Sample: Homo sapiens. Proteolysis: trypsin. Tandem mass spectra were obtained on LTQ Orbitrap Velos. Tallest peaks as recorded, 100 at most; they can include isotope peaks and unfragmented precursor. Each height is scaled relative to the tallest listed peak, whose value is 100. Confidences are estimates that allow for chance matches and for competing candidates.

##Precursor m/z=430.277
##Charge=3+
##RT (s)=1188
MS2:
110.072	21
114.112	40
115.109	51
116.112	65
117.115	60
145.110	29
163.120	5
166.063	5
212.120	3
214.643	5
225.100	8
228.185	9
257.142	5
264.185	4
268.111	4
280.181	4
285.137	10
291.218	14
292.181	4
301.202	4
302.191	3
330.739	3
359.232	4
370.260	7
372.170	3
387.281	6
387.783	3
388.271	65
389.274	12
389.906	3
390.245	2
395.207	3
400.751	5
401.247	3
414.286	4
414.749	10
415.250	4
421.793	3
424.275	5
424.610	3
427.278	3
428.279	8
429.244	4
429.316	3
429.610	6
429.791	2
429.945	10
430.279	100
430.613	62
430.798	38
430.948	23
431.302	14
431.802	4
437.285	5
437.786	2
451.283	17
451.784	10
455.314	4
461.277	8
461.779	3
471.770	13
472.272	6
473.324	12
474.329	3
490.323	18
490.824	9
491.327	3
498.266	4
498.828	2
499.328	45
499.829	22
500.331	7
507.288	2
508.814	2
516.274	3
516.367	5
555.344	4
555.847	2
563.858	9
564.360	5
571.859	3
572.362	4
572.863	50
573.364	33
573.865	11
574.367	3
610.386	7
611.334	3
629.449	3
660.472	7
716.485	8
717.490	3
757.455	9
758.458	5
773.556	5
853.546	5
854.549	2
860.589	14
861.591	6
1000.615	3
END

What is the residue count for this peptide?
Residue count: 7.

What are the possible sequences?
[+144.1021]-FHSLK[+144.1021]PK[+144.1021]
Certainty: very high, 99%

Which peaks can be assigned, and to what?
110.072 = imm. H, 114.112 = tag reporter, 115.109 = tag reporter, 116.112 = tag reporter, 117.115 = tag reporter, 145.110 = whole tag, 225.100 = internal-HS, 264.185 = a1, 291.218 = y1, 292.181 = b1, 330.739 = y3++, 370.260 = y2-H2O, 387.281 = y4++, 387.783 = y4++ isotope, 388.271 = y2, 389.274 = y2 isotope, 401.247 = a2, 421.793 = y5-H2O++, 424.275 = parent-H2O+++, 424.610 = parent-H2O+++ isotope, 430.279 = parent+++, 430.613 = parent+++ isotope, 430.948 = parent+++ 2nd isotope, 451.283 = b5++, 451.784 = b5++ isotope, 455.314 = internal-SLK[+144.1021]-H2O, 473.324 = internal-SLK[+144.1021], 474.329 = internal-SLK[+144.1021] isotope, 490.323 = y6-H2O++, 490.824 = y6-H2O++ isotope, 491.327 = y6-H2O++ 2nd isotope, 498.266 = b3-H2O, 499.328 = y6++, 499.829 = y6++ isotope, 500.331 = y6++ 2nd isotope, 516.274 = b3, 610.386 = internal-HSLK[+144.1021], 660.472 = y3, 773.556 = y4, 860.589 = y5, 861.591 = y5 isotope

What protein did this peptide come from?
EH domain-containing protein 2 (EHD2, Q9NZN4), residues 371 to 377 (shared; other genes: 1).

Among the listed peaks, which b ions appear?
b1, b3 and b5.

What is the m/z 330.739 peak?
That peak, m/z 330.739, is y3++: the last 3 residues (KPK), charge 2+.